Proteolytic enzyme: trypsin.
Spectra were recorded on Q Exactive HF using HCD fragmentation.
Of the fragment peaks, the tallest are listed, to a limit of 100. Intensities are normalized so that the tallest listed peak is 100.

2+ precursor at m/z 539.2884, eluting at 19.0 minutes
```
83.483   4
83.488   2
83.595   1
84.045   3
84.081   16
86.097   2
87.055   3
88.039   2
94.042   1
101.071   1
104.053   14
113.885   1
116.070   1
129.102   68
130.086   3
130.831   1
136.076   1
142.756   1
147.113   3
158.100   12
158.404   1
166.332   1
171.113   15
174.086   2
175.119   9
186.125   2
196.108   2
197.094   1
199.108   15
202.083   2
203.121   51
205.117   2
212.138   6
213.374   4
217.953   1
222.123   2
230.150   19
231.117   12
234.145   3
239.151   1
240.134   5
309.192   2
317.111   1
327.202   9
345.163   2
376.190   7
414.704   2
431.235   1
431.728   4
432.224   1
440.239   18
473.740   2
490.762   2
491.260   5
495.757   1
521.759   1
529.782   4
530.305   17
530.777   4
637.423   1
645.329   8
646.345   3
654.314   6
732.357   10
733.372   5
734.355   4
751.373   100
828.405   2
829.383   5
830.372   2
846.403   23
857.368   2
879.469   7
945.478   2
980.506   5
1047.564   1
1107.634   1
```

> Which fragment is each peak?
175.119 y1 +R | 491.260 y4 +STQ | 751.373 y6 +PY | 376.190 y6^2+ | 879.469 y7 +K | 440.239 y7^2+ | 490.762 y8^2+ +T | 199.108 b2 +PT | 327.202 b3 +K | 431.235 y7-H2O^2+ | 431.728 y7-NH3^2+ | 309.192 b3-H2O | 171.113 a2 | 530.777 parent-NH3^2+ | 84.045 immonium Q-NH3 | 84.081 immonium K-NH3 | 101.071 immonium Q | 136.076 immonium Y

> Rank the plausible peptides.
1. PTKPYSTQR, probability 0.99

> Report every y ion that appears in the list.
y1, y4, y6, y7 and y8.

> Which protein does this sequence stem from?
Malate dehydrogenase (Oxaloacetate-decarboxylating)(NADP+) (SAMN05192545_2790, A0ABY0US76, Maribacter dokdonensis), residues 26 to 34; it is shared, with other genes numbering 3.

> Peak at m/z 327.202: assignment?
m/z 327.202 is labelled b3, which refers to the first 3 residues (PTK), charge 1+.

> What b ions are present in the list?
b2 and b3.